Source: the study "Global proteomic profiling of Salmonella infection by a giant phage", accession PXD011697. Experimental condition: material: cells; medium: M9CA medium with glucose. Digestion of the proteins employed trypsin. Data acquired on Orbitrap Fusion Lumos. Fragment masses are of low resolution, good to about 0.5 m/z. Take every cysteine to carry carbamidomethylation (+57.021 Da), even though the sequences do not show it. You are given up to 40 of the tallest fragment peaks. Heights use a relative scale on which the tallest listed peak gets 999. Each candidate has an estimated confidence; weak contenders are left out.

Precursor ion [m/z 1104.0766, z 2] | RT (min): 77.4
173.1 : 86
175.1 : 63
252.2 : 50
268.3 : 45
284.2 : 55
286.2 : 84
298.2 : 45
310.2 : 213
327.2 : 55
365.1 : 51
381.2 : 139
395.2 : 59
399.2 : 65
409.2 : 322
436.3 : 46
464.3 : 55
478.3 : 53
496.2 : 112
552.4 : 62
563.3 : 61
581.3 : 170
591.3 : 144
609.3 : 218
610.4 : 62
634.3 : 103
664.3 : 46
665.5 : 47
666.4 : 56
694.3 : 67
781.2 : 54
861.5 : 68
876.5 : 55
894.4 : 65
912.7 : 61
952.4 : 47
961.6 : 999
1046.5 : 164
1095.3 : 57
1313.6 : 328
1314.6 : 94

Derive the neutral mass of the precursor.
Neutral mass: 2206.139 Da; formula: (m/z − 1.00728) × 2.

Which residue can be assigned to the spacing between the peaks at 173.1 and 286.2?
Delta = 113.1; match: leucine or isoleucine (L/I) (residue mass 113.1).

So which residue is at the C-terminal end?
R = arginine.

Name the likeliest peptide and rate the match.
TALPPDVSLPAVGQGAVGIECR (almost certain, 99%)

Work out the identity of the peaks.
961.6 [y_19++], 1313.6 [y_13], 1046.5 [y_10], 634.3 [y_5], 1314.6 [y_13 isotope], 173.1 [b_2], 286.2 [b_3], 861.5 [y_8], 694.3 [b_7], 894.4 [b_9], 175.1 [y_1], 1095.3 [p-H2O++], 666.4 [a_7], 876.5 [b_9-H2O], 464.3 [y_3], 365.1 [b_4-H2O], 268.3 [b_3-H2O]

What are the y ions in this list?
y1, y3, y5, y8, y10, y13 and y19.

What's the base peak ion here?
The peak at m/z 961.6 comes from y_19++, that is, the last 19 residues (PPDVSLPAVGQGAVGIECR), charge 2+.

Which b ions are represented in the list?
b2, b3, b7 and b9.